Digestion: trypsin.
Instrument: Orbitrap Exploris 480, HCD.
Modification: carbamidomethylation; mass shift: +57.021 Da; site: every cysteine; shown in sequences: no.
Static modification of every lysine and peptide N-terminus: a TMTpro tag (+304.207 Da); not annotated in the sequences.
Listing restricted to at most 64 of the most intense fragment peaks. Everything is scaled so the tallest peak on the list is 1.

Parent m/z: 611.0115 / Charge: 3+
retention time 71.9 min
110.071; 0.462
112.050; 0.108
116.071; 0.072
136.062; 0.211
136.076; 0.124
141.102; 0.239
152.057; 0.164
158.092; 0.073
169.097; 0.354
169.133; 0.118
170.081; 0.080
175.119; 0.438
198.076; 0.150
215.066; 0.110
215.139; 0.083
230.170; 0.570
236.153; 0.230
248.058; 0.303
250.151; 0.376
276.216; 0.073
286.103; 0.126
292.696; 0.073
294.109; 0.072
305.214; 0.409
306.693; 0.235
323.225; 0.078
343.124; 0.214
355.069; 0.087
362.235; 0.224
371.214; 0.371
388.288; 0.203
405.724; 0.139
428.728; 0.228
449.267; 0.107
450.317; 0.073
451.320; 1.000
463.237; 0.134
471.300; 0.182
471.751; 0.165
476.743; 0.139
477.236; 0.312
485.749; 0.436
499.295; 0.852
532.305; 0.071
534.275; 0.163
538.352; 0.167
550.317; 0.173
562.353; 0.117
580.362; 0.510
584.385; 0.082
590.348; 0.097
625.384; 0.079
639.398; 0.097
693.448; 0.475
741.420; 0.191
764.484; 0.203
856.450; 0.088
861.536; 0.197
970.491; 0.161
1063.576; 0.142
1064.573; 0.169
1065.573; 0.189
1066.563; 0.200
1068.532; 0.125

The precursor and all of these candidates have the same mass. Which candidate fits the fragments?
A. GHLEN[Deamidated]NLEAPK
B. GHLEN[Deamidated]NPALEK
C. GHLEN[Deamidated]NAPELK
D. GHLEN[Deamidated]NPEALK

B.

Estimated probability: 98%
Fragment ions: 110.07 is immonium H | 141.10 is internal PA-28 | 169.10 is internal PA | 250.15 is b2^2 | 305.21 is intact tag | 306.69 is b3^2 | 362.24 is b1 | 371.21 is b4^2 | 428.73 is b5^2 | 451.32 is y1 | 471.30 is a2 | 476.74 is b6-18^2 | 477.24 is b6-17^2 | 485.75 is b6^2 | 499.30 is b2 | 534.28 is b7^2 | 562.35 is y2-18 | 580.36 is y2 | 584.39 is a3 | 693.45 is y3 | 741.42 is b4 | 764.48 is y4 | 856.45 is b5 | 861.54 is y5 | 970.49 is b6